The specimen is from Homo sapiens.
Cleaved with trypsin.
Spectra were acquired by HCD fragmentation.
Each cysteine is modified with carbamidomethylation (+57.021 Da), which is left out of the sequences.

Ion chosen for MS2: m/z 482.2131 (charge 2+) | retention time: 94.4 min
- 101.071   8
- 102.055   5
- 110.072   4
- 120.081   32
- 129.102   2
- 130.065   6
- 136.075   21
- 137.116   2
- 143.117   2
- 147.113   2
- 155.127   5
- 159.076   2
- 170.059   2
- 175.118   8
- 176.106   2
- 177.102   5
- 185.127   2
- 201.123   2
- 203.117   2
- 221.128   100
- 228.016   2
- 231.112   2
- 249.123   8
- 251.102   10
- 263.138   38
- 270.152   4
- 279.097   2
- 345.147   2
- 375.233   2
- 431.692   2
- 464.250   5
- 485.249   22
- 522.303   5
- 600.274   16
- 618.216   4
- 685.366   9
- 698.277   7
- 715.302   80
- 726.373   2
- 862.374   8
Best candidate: TFN[+0.9840]DYFR, 0.99
PTMs: deamidation on N3
Molecular formula: C45H58N10O14
Mass error: -1.8 ppm
Backbone bonds with an ion: 5 of 6
Observed mass: 962.412 Da
Order not shown by the fragments: Y5-F6
Matched peaks:
- 101.071   8 none
- 102.055   5 none
- 110.072   4 none
- 120.081   32 immonium F
- 129.102   2 none
- 130.065   6 none
- 136.075   21 immonium Y
- 137.116   2 none
- 143.117   2 none
- 147.113   2 none
- 155.127   5 none
- 159.076   2 none
- 170.059   2 none
- 175.118   8 y1
- 176.106   2 none
- 177.102   5 none
- 185.127   2 none
- 201.123   2 none
- 203.117   2 none
- 221.128   100 a2
- 228.016   2 none
- 231.112   2 b2-18
- 249.123   8 b2
- 251.102   10 int DY-28
- 263.138   38 none
- 270.152   4 none
- 279.097   2 int DY
- 345.147   2 none
- 375.233   2 none
- 431.692   2 y6(2+)
- 464.250   5 none
- 485.249   22 y3
- 522.303   5 none
- 600.274   16 y4
- 618.216   4 none
- 685.366   9 none
- 698.277   7 y5-17
- 715.302   80 y5
- 726.373   2 none
- 862.374   8 y6